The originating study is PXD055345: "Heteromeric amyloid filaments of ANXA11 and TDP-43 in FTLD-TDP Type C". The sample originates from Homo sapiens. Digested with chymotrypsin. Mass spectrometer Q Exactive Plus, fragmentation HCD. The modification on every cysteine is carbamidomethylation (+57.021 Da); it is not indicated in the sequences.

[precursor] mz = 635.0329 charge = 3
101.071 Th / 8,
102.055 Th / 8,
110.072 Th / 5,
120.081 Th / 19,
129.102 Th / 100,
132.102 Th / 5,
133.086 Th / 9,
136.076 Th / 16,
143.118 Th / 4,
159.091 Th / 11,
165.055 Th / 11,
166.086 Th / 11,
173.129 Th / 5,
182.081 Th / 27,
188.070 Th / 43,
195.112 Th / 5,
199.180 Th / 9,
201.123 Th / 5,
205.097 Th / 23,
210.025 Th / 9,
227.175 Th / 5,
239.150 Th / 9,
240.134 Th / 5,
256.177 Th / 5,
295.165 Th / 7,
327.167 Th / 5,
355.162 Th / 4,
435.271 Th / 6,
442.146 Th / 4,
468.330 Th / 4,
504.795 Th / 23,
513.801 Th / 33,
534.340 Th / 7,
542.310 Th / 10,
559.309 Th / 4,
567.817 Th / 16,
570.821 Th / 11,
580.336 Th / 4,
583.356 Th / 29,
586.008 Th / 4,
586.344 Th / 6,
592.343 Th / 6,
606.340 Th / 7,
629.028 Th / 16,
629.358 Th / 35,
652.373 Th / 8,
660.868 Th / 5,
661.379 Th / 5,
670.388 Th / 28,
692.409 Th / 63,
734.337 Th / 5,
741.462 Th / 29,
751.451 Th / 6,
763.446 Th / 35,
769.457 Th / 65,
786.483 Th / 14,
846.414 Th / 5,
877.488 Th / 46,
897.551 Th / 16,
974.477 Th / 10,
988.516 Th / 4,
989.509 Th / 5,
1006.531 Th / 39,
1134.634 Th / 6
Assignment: VRLVDSVKENAGTVRIF, near certain, 99%
Mods: none
Precursor error: +4.3 ppm
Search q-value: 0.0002
Protein's organism: Homo sapiens
Neutral mass: 1902.077 Da
Residues whose order the peaks leave open: V1-R2, L3-V4, G12-T13, R15-I16
Assignments: imm. E 102.055 | b2-NH3^2+ 120.081 | y1 166.086 | internal TV-CO 173.129 | internal TV 201.123 | b2-NH3 239.150 | b2 256.177 | y3 435.271 | b4 468.330 | b9-H2O^2+ 504.795 | b9^2+ 513.801 | y4 534.340 | y10-NH3^2+ 559.309 | y10^2+ 567.817 | b10^2+ 570.821 | b5 583.356 | b11^2+ 606.340 | precursor-H2O^3+ 629.028 | precursor-NH3^3+ 629.358 | b6-H2O 652.373 | y12^2+ 660.868 | b6 670.388 | y6 692.409 | a7 741.462 | b7-H2O 751.451 | y7 763.446 | b7 769.457 | y8 877.488 | b8 897.551 | y9-H2O 988.516 | y9-NH3 989.509 | y9 1006.531 | y10 1134.634